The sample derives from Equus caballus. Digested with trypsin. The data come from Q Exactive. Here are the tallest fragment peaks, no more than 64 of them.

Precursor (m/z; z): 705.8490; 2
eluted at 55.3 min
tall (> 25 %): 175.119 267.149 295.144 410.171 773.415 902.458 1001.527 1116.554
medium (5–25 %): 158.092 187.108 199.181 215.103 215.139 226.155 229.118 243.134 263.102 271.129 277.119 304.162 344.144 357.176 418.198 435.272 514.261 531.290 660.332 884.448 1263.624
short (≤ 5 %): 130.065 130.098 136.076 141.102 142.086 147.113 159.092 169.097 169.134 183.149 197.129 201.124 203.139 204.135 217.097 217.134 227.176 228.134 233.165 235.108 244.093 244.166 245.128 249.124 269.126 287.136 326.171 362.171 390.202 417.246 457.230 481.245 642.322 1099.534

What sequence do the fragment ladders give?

Precursor m/z = 705.8490, charge = 2+, neutral mass = 1409.683 Da.

The y ladder begins at 19.018 (water plus a proton) and is read from the C-terminus:
y1 175.119: +156.101 = R
y2 304.162: +129.043 = E
y3 417.246: +113.084 = L/I
y4 531.290: +114.044 = N
y5 660.332: +129.042 = E
y6 773.415: +113.083 = L/I
y7 902.458: +129.043 = E
y8 1001.527: +99.069 = V
y9 1116.554: +115.027 = D
y10 1263.624: +147.070 = F
Whole peptide (MH+) minus the last y ion: 147.07 = F

We read the b series from the N-terminus, starting from a proton (1.007):
b2 295.144: +294.137 = a gap consistent with F + F
b3 410.171: +115.027 = D

FFDVELENLER, calculated mass 1409.683 Da, is the peptide that was matched. The steps do not tell L from I, so the letters chosen there are not shown by the ladders.

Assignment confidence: 0.99
Identified fragments:
175.119	y1
304.162	y2
417.246	y3
531.290	y4
660.332	y5
773.415	y6
902.458	y7
1001.527	y8
1116.554	y9
1263.624	y10
295.144	b2
410.171	b3
158.092	y1-17
287.136	y2-17
514.261	y4-17
642.322	y5-18
884.448	y7-18
1099.534	y9-17
267.149	a2
187.108	internal DV-28
201.124	internal VE-28
215.103	internal DV
215.139	internal EL-28
228.134	internal NL
229.118	internal VE
235.108	internal FD-28
243.134	internal EL
244.093	internal EN
263.102	internal FD
344.144	internal DVE
357.176	internal LEN
362.171	internal FDV
457.230	internal DVEL